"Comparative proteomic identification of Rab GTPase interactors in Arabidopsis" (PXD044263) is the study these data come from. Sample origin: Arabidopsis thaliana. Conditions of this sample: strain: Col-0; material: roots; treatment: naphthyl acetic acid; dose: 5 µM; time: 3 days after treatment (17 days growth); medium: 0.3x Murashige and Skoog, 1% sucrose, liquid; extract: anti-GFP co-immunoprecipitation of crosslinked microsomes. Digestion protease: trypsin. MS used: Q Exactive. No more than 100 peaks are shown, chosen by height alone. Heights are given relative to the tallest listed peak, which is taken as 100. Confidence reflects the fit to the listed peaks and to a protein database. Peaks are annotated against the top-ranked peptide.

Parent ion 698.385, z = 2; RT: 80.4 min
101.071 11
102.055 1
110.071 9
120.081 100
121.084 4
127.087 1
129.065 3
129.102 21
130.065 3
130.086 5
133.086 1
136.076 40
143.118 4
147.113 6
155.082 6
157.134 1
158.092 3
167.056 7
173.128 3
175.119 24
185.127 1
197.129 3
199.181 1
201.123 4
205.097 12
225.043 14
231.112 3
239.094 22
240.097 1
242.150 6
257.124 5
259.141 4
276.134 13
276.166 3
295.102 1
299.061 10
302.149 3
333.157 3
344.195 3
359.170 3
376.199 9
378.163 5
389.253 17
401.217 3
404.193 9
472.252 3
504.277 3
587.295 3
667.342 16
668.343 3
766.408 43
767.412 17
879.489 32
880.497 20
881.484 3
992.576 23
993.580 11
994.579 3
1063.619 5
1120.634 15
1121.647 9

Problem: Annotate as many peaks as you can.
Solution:
- 175.119: y1 +R
- 276.166: y2 +T
- 389.253: y3 +I
- 504.277: y4 +D
- 667.342: y5 +Y
- 766.408: y6 +V
- 879.489: y7 +I
- 992.576: y8 +L
- 1063.619: y9 +A
- 1120.634: y10 +G
- 129.065: b2 +GA
- 276.134: b3 +F
- 333.157: b4 +G
- 404.193: b5 +A
- 158.092: y1-NH3
- 259.141: y2-NH3
- 101.071: a2
- 376.199: a5
- 157.134: int. AL-CO
- 185.127: int. AL
- 205.097: int. FG
- 242.150: int. GAL
- 378.163: int. VYD
- 120.081: F immonium
- 136.076: Y immonium
- 121.084: F immonium isotope
- 668.343: y5 isotope
- 767.412: y6 isotope
- 880.497: y7 isotope
- 993.580: y8 isotope
- 994.579: y8 2nd isotope

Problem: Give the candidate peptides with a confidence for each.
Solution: GAFGALIVYDITR
Estimated confidence: 99%

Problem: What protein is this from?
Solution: Ras-related protein RABA5b (RABA5B, Q9SRS5), residues 84 to 96; it is shared, with other genes numbering 1.

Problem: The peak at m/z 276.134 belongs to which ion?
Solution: m/z 276.134 is assigned as b3, that is, the first 3 residues (GAF), charge 1+.